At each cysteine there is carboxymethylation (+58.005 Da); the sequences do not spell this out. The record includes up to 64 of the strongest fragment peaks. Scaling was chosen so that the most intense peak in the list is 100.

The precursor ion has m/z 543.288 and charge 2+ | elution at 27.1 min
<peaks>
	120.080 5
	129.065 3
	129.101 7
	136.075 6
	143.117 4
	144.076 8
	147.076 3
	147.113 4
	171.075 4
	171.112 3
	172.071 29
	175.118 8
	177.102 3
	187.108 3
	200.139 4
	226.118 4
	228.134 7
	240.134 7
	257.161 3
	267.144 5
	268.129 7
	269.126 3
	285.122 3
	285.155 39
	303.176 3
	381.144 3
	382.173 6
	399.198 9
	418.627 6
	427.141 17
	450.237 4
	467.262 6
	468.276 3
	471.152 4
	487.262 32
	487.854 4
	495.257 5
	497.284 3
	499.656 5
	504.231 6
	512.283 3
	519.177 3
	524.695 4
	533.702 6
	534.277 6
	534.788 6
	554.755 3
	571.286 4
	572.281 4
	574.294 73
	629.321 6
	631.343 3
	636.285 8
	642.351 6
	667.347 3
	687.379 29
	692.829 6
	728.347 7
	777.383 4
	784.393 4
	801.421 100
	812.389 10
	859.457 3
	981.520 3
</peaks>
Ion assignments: 143.117 [GI-28 internal]; 144.076 [a2]; 171.112 [GI internal]; 172.071 [b2]; 175.118 [y1]; 200.139 [IN-28 internal]; 228.134 [IN internal]; 257.161 [a3]; 267.144 [b3-18]; 268.129 [b3-17]; 285.155 [b3]; 303.176 [y2]; 382.173 [b4-17]; 399.198 [b4]; 487.262 [y4]; 495.257 [b5-17]; 512.283 [b5]; 534.277 [precursor-18^2]; 574.294 [y5]; 687.379 [y6]; 784.393 [y7-17]; 801.421 [y7]
Suggested sequence: NGINISPSQR
Match confidence: very high
Next best: none found
Elemental formula: C44H76N16O16
Share of listed intensity explained: 66%
Order taken from the database: N1-G2, P7-S8

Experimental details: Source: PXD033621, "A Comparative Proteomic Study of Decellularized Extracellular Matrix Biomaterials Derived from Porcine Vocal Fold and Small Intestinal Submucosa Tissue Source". The analysed material came from Sus scrofa. Vocal fold dECM made by NaCl lysis, nuclease and isopropanol washes, then cryomilling. Lysates run as a single stacking gel band, reduced with DTT, alkylated with iodoacetic acid, trypsin digested. Nano-LC C18 3 h gradient, Orbitrap Fusion, HCD top speed. The sample: material: vocal fold; treatment: decellularized. Enzyme: trypsin. Recorded on Orbitrap Fusion.